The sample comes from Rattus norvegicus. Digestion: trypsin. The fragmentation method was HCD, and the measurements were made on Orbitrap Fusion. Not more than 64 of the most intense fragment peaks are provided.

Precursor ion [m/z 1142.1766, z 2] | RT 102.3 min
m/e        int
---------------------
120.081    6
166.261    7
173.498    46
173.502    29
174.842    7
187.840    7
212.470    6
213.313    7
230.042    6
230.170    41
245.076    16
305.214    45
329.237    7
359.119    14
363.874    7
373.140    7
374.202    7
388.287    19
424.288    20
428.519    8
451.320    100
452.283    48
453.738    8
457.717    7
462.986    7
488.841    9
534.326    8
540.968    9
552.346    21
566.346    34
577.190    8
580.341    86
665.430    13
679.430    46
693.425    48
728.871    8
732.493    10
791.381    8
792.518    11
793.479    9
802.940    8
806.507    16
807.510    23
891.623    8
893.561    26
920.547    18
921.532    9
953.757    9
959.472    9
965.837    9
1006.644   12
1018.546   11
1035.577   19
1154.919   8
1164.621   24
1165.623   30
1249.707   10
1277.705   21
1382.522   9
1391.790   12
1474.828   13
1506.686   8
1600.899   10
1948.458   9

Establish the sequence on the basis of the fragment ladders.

The precursor is at m/z 1142.1766, its charge is 2+, and its neutral mass is 2282.339 Da.

For the y series, read from the C-terminus and start from water plus a proton (19.018):
y1 451.320: +432.302 = K(+304.21)
y2 566.346: +115.026 = D
y3 679.430: +113.084 = L/I
y4 792.518: +113.088 = L/I
y5 893.561: +101.043 = T
y6 1006.644: +113.083 = L/I
Taking the last y ion from MH+ leaves 1276.70 = unidentified residues

The b-ion series, read from the N-terminus, with a start of 1.007 (one proton):
b1 452.283: +451.276 = F with the terminal +304.21
b2 580.341: +128.058 = Q
b3 693.425: +113.084 = L/I
b4 806.507: +113.082 = L/I
b5 920.547: +114.040 = N
b6 1035.577: +115.030 = D
b7 1164.621: +129.044 = E
b8 1277.705: +113.084 = L/I

Match = (tmtpro)-FQILNDEIITILDK(tmtpro), mass (calc.) = 2282.338 Da. Note that the steps do not separate L from I.

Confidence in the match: confident, 99%
Peak assignments: 451.320 is y1, 566.346 is y2, 679.430 is y3, 792.518 is y4, 893.561 is y5, 1006.644 is y6, 452.283 is b1, 580.341 is b2, 693.425 is b3, 806.507 is b4, 920.547 is b5, 1035.577 is b6, 1164.621 is b7, 1277.705 is b8, 1018.546 is b6-17, 424.288 is a1, 552.346 is a2, 665.430 is a3, 1249.707 is a8, 245.076 is internal-DE, 359.119 is internal-NDE, 120.081 is immonium F, 305.214 is whole tag, 1165.623 is b7 13C